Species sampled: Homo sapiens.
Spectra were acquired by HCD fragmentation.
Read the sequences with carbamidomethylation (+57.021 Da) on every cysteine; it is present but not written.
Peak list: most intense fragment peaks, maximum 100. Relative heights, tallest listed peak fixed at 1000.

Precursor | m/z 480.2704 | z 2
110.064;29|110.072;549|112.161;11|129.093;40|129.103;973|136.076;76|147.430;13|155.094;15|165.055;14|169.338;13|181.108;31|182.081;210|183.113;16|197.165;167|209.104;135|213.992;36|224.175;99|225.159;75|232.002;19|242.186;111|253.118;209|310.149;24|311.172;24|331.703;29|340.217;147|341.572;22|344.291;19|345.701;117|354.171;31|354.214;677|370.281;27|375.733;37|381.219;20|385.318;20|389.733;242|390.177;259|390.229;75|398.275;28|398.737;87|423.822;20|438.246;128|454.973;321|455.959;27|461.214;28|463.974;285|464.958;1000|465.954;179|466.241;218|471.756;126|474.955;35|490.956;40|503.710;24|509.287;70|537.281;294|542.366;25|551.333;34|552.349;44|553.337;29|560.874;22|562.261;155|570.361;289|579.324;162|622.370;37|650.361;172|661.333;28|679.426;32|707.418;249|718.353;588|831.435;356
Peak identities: y1+ +Y (182.081), y2+ +A (253.118), y3+ +H (390.177), y4+ +A (461.214), y5+ +T (562.261), y6+ +V (661.333), y7+ +G (718.353), y8+ +L (831.435), b2+ +KL (242.186), b4+ +GV (398.275), b6+ +TA (570.361), b7+ +H (707.418), b7++ (354.214), b8++ +A (389.733), b2-H2O+ (224.175), b2-NH3+ (225.159), b6-H2O+ (552.349), b6-NH3+ (553.337), b7-NH3++ (345.701), b8-NH3++ (381.219), a4+ (370.281), a6+ (542.366), a7+ (679.426), prec-NH3++ (471.756), internal AH-CO (181.108), internal AH (209.104), internal TAH (310.149), H immonium (110.072), Y immonium (136.076)
Sequence: KLGVTAHAY
Match confidence: 99%
Calculated mass: 958.5236 Da
Mass error: +2.7 ppm
Protein: 17-beta-hydroxysteroid dehydrogenase 13 (HSD17B13, Q7Z5P4)
Position in protein: 82-90
Species: Homo sapiens
Measured neutral mass: 958.526 Da
Order not shown by the fragments: none